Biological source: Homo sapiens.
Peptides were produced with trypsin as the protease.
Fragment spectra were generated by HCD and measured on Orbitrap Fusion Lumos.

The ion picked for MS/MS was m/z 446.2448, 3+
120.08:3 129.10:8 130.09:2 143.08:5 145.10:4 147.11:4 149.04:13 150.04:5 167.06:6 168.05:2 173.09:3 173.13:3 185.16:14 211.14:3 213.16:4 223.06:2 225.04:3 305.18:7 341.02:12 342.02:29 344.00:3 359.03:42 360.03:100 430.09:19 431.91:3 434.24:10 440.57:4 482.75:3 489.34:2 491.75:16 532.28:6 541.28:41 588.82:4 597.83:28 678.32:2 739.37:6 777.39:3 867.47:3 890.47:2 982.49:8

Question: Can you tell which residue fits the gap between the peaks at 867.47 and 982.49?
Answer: Subtraction gives 115.02, which matches the residue mass of aspartate (D) (115.03).

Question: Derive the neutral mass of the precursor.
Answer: In daltons, 1335.713, from (m/z − 1.00728) × 3.

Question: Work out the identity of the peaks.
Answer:
147.11 → y1 +K
305.18 → y3 +GT
739.37 → y6 +YRD
867.47 → y7 +K
434.24 → y7 2+
982.49 → y8 +D
491.75 → y8 2+
541.28 → y9 2+ +V
597.83 → y10 2+ +I
143.08 → b1 +[+43.0058]-V
129.10 → y1-H2O
130.09 → y1-NH3
482.75 → y8-H2O 2+
532.28 → y9-H2O 2+
588.82 → y10-H2O 2+
440.57 → p-NH3 3+

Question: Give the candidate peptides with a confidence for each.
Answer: [+43.0058]-VIVDKYRDGTK
Assignment confidence: probable
Alternative assignments: -

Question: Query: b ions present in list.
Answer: b1.

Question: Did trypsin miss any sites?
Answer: Cleavage did not occur after K5 and R7; the total is 2.

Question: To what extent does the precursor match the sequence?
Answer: The calculated m/z equals 446.2455; accordingly, the error equals -1.6 ppm.